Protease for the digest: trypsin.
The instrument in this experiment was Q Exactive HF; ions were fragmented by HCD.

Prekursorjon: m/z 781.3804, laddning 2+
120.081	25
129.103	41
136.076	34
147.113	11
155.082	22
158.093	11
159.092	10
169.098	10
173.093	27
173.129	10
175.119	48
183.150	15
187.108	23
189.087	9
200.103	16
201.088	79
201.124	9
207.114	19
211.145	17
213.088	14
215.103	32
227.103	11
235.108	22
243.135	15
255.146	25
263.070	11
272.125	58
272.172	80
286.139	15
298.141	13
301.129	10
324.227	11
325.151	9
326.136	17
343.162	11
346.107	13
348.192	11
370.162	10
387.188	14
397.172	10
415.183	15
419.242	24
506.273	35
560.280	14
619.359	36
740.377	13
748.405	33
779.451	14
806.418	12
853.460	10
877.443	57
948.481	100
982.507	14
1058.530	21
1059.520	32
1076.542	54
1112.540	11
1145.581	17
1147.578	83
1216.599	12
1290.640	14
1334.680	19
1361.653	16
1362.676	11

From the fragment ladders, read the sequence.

The precursor is at m/z 781.3804, its charge is 2+, and its neutral mass is 1560.746 Da.

For the y series, read from the C-terminus and start from water plus a proton (19.018):
y1 175.119: +156.101 = R
y2 272.172: +97.053 = P
y3 419.242: +147.070 = F
y4 506.273: +87.031 = S
y5 619.359: +113.086 = L/I
y6 748.405: +129.046 = E
y7 877.443: +129.038 = E
y8 948.481: +71.038 = A
y9 1076.542: +128.061 = Q
y10 1147.578: +71.036 = A
y11 1290.640: +143.062 = E(+14.02)
What remains between the final y ion and the whole peptide (MH+)? 271.11 = perhaps D + R (order unknown)

b series, read from the N-terminus, starting from a proton (1.007):
b2 201.088: +200.081 = perhaps A + E, or C + P (order unknown)
b3 272.125: +71.037 = A
b4 415.183: +143.058 = E(+14.02)

Combined: [200.081 Da]AE[+14.0157]AQAEELSFPR. These steps give only the mass of each gap. I and L are not distinguished.

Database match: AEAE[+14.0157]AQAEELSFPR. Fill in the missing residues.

200.081 = AE (calculated 200.080)
The whole peptide comes to 1560.742 Da, against 1560.746 measured.

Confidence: 0.90
Peak annotations: {"120.08": "F immonium", "158.09": "y_1-NH3", "173.09": "a_2", "173.13": "LS-CO internal", "175.12": "y_1", "187.11": "AE[+14.0157]-CO internal", "200.10": "AQ internal", "201.09": "b_2", "201.12": "LS internal", "207.11": "SF-CO internal", "215.10": "AE[+14.0157] internal", "235.11": "SF internal", "243.14": "EL internal", "255.15": "y_2-NH3", "272.13": "b_3", "272.17": "y_2", "286.14": "AE[+14.0157]A internal", "325.15": "E[+14.0157]AQ-H2O internal", "343.16": "E[+14.0157]AQ internal", "348.19": "LSF internal", "387.19": "a_4", "397.17": "b_4-H2O", "415.18": "b_4", "419.24": "y_3", "506.27": "y_4", "619.36": "y_5", "748.41": "y_6", "877.44": "y_7", "948.48": "y_8", "1058.53": "y_9-H2O", "1059.52": "y_9-NH3", "1076.54": "y_9", "1147.58": "y_10", "1290.64": "y_11"}